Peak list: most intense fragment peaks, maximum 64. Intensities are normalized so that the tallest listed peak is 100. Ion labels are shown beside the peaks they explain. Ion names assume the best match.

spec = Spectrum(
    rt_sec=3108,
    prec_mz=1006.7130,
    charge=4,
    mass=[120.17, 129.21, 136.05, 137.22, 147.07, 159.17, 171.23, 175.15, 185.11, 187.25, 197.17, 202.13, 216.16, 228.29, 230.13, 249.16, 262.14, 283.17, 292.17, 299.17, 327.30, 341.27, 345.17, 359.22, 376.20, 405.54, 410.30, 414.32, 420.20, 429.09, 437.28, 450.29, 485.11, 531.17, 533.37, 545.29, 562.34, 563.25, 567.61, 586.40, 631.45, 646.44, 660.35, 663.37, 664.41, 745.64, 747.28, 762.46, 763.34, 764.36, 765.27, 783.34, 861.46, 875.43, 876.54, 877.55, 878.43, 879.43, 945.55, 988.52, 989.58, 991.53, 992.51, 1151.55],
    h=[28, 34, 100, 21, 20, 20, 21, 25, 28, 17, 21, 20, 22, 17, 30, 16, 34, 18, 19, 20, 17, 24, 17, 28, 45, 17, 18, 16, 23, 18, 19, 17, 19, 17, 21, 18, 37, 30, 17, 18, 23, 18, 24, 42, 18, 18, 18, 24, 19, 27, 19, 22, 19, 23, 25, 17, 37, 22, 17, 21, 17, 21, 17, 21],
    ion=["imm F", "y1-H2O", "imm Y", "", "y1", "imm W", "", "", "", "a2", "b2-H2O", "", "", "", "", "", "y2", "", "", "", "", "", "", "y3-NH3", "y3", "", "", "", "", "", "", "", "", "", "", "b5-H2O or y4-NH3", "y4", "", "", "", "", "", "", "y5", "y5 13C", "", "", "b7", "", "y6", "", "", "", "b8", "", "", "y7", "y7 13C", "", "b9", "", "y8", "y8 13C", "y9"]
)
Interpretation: ITQGYQAILYQDDNFGGASTVINSDNSC[Carbamidomethyl]LNTTWNDK (prob. 90%)
Modified residues: carbamidomethylation on C28; Molecular formula: C172H259N47O63S; Calculated mass: 4022.8229 Da; Precursor mass error: +0.0 ppm; Intensity explained: 45%; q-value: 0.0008; Measured neutral mass: 4022.823 Da

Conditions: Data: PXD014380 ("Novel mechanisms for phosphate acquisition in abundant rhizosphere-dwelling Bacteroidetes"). The sample was taken from Flavobacterium sp. 316. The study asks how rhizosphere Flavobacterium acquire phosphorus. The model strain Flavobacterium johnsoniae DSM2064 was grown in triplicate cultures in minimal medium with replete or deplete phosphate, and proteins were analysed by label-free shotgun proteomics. Conditions of this sample: strain: DSM2064 (UW101); treatment: phosphate replete; dose: 1.4 mM KH2PO4; medium: Minimal A medium with glucose. The proteins were cleaved with trypsin. Measurements were performed with Orbitrap Fusion ETD as the instrument. Low-resolution MS/MS; allow 0.5 m/z on fragment masses.